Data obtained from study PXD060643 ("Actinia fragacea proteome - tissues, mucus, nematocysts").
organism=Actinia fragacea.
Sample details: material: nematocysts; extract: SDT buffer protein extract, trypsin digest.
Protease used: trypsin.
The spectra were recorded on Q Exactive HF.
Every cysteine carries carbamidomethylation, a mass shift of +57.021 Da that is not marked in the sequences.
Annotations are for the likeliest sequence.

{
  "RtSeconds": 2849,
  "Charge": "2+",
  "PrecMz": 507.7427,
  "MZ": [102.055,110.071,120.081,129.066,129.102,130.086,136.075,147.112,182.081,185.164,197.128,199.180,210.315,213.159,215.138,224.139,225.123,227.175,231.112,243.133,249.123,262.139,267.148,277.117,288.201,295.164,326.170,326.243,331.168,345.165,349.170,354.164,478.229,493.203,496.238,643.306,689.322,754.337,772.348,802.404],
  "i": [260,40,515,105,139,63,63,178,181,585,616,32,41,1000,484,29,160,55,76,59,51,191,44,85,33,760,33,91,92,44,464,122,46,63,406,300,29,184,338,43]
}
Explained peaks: 147.112 is y1; 262.139 is y2; 349.170 is y3; 496.238 is y4; 643.306 is y5; 772.348 is y6; 243.133 is b2; 129.102 is y1-H2O; 130.086 is y1-NH3; 478.229 is y4-H2O; 754.337 is y6-H2O; 225.123 is b2-H2O; 354.164 is b3-H2O; 102.055 is a1; 215.138 is a2; 249.123 is internal-EF-CO; 277.117 is internal-EF; 120.081 is immonium F
Call: EIEFFSDK (almost certain, 99%)
Mods: none
Molecular formula: C47H67N9O16
Bond coverage: 6 of 7
Protein: Uncharacterized protein LOC116303434 isoform X1 (LOC116303434, A0A6P8IP60)
Protein positions: 337-344